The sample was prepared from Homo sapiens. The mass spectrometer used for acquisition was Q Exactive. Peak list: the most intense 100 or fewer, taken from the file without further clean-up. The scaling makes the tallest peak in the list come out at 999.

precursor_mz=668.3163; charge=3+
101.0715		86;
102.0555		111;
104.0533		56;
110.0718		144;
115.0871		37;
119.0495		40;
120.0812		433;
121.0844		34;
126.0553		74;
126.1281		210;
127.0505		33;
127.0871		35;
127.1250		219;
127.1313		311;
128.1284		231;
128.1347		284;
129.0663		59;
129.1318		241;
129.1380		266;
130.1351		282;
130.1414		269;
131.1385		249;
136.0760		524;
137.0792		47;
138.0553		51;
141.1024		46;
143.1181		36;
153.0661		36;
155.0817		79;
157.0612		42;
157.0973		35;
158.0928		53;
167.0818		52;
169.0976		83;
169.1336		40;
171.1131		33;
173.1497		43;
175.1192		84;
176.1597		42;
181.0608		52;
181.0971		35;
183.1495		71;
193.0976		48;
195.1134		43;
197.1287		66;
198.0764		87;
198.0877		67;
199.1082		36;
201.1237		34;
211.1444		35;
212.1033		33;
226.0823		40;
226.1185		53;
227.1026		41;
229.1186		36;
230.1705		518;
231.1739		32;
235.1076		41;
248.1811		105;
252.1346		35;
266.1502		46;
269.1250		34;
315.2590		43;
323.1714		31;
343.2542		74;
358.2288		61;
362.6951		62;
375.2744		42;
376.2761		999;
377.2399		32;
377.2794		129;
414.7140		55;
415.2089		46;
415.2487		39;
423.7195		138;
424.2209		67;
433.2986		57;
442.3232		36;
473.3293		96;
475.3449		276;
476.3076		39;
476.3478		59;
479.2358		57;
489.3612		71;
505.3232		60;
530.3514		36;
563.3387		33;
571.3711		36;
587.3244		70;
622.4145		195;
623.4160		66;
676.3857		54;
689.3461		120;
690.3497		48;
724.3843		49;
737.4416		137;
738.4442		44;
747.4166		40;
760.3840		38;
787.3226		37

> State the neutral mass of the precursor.
The m/z less the proton mass (1.00728), all multiplied by 3, is 2001.927 Da.

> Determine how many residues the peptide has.
12 amino acid residues.

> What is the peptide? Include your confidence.
[+229.1629]-QFS[+79.9663]DAS[+79.9663]QLDFVK[+229.1629] (confidence 0.99)

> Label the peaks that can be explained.
101.0715 (Q immonium), 120.0812 (F immonium), 121.0844 (F immonium 13C), 126.1281 (reporter ion), 127.1250 (reporter ion), 127.1313 (reporter ion), 128.1284 (reporter ion), 128.1347 (reporter ion), 129.1318 (reporter ion), 129.1380 (reporter ion), 130.1351 (reporter ion), 130.1414 (reporter ion), 131.1385 (reporter ion), 230.1705 (tag ion), 231.1739 (tag ion 13C), 358.2288 (b1), 376.2761 (y1), 377.2794 (y1 13C), 475.3449 (y2), 476.3478 (y2 13C), 622.4145 (y3), 623.4160 (y3 13C), 689.3461 (b4-98), 690.3497 (b4-98 13C), 737.4416 (y4), 738.4442 (y4 13C), 760.3840 (b5-98), 787.3226 (b4)